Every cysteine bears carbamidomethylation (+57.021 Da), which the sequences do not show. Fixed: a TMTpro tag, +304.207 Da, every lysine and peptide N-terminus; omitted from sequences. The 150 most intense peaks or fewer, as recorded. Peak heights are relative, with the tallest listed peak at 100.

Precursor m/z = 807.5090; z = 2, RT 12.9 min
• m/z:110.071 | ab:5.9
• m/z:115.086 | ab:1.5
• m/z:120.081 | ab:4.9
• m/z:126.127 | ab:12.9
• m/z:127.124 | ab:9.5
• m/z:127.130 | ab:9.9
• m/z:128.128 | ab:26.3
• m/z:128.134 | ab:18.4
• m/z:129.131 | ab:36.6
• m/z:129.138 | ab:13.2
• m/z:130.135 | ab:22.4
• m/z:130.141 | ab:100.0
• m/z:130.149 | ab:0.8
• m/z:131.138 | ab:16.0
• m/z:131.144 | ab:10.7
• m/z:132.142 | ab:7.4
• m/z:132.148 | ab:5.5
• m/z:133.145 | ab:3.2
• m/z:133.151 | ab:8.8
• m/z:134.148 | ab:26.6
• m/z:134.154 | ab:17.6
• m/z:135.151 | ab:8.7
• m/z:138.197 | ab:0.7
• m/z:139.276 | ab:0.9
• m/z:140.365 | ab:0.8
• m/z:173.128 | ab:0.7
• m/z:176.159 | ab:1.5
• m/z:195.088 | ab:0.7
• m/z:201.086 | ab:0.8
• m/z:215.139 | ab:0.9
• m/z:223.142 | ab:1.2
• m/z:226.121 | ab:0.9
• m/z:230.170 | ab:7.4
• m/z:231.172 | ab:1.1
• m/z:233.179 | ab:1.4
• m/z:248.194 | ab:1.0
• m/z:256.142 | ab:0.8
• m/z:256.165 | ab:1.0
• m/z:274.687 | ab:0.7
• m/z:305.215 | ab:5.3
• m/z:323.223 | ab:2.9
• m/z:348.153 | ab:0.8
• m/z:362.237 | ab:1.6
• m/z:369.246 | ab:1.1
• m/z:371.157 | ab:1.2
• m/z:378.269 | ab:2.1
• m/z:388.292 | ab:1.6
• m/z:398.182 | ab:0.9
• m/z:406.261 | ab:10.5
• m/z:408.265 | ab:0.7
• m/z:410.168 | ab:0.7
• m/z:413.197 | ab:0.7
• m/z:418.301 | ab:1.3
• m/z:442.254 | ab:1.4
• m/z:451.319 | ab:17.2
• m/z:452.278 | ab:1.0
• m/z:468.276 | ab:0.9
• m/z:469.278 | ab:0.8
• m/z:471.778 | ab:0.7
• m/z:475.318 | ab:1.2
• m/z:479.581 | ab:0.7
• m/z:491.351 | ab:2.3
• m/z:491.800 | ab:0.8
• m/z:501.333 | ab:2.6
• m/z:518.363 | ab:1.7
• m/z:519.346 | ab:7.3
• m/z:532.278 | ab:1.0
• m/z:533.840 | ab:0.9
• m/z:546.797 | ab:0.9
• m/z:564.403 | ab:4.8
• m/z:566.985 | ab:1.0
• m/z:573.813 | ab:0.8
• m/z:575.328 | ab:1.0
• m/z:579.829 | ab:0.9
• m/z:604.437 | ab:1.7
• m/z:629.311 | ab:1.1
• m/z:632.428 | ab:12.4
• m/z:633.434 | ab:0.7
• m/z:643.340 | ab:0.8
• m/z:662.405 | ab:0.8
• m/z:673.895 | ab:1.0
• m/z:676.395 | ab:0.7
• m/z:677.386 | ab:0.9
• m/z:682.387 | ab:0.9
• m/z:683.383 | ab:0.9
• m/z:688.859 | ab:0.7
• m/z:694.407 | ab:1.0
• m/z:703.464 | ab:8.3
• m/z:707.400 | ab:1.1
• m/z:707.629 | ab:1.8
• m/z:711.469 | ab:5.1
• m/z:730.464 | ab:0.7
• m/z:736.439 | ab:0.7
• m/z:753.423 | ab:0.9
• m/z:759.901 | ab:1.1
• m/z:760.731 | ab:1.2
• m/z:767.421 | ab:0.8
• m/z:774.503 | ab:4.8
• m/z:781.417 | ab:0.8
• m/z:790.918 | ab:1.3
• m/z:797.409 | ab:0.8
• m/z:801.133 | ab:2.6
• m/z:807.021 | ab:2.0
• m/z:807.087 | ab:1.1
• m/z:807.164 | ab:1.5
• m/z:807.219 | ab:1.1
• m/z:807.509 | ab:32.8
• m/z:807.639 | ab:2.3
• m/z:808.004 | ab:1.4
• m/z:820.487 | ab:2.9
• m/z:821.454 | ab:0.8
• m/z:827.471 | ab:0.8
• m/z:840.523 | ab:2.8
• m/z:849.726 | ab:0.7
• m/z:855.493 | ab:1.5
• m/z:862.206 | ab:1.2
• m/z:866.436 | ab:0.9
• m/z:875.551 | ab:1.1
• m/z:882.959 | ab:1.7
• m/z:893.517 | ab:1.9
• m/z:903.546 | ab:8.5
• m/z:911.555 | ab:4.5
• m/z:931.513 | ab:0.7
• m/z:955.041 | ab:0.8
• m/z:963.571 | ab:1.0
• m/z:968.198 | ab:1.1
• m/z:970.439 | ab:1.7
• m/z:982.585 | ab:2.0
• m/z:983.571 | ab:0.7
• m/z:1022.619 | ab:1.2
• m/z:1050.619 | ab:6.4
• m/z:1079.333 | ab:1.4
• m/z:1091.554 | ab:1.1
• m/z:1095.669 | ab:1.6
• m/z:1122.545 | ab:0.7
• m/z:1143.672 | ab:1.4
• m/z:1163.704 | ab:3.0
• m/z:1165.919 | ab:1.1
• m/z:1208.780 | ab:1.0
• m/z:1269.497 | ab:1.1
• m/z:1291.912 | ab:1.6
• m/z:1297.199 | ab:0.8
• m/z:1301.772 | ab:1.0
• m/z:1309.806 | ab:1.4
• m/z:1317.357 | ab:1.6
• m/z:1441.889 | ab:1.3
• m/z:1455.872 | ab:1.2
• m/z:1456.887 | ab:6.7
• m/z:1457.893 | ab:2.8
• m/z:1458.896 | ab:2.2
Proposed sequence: TLLAAEFLK
Match confidence: confident
Modifications: only the fixed ones
Chemical formula: C64[13C]14H130N12[15N]4O19
Monoisotopic mass: 1613.0049 Da
Mass error: -0.9 ppm
Matched intensity: 80%
Bonds covered: 8 of 8
Source protein: T-complex protein 1 subunit eta (CCT7, Q99832)
Neutral mass: 1613.003 Da
Peptide ends: one end was not made by the enzyme
Stretches of unproven order: none
Assignments:
451.319 → y1
564.403 → y2
711.469 → y3
840.523 → y4
911.555 → y5
982.585 → y6
491.800 → y6 2+
1095.669 → y7
406.261 → b1
519.346 → b2
632.428 → b3
703.464 → b4
774.503 → b5
903.546 → b6
1050.619 → b7
1163.704 → b8
501.333 → b2-H2O
378.269 → a1
491.351 → a2
604.437 → a3
875.551 → a6
1022.619 → a7
807.509 → p 2+
201.086 → internal AE
256.165 → internal LAA
348.153 → internal AEF
369.246 → internal LLAA
120.081 → F immonium
305.215 → cleaved tag
126.127 → reporter
127.124 → reporter
127.130 → reporter
128.128 → reporter
128.134 → reporter
129.131 → reporter
129.138 → reporter
130.135 → reporter
130.141 → reporter
130.149 → reporter
131.138 → reporter
131.144 → reporter
132.142 → reporter
132.148 → reporter
133.145 → reporter
133.151 → reporter
134.148 → reporter
134.154 → reporter
135.151 → reporter
633.434 → b3 isotope
808.004 → p 2+ isotope

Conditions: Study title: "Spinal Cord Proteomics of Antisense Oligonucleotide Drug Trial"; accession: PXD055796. Organism(s): Homo sapiens. Sample details: run type: fraction series; material: spinal cord tissue; extract: high-pH reversed-phase peptide fraction; fraction: 25. Protease for the digest: trypsin. Data were collected with HCD fragmentation on Orbitrap Astral.